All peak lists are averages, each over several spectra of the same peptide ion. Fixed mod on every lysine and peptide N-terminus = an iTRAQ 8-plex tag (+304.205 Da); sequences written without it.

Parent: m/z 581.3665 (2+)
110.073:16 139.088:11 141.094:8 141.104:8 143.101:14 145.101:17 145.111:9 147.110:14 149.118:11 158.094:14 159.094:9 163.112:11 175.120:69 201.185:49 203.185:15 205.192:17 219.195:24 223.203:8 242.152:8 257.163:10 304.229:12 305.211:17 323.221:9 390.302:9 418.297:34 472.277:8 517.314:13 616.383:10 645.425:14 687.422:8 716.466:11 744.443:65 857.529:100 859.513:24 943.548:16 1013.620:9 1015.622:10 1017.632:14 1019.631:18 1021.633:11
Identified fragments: 175.120 (y1); 517.314 (y5); 616.383 (y6); 687.422 (y7); 744.443 (y8); 418.297 (b1); 645.425 (b4); 716.466 (b5); 158.094 (y1-NH3); 257.163 (y2-NH3); 390.302 (a1); 242.152 (internal AVA); 305.211 (intact tag)
Candidate: LGAVAATVR
Match confidence: 0.99
Other possibilities: none
Formula: C44[13C]7H92N15[15N]O14
Calculated mass: 1160.7184 Da
Matched intensity: 37%
Bonds covered: 6 of 8
Source protein: Small ribosomal subunit protein uS2 (rpsB, P0A7V0)
Protein positions: 214-222
Organism: Escherichia coli
Order not fixed by the main ion series: A6-V8

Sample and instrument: Taxonomy: Escherichia coli. For these spectra the fragmentation method was HCD.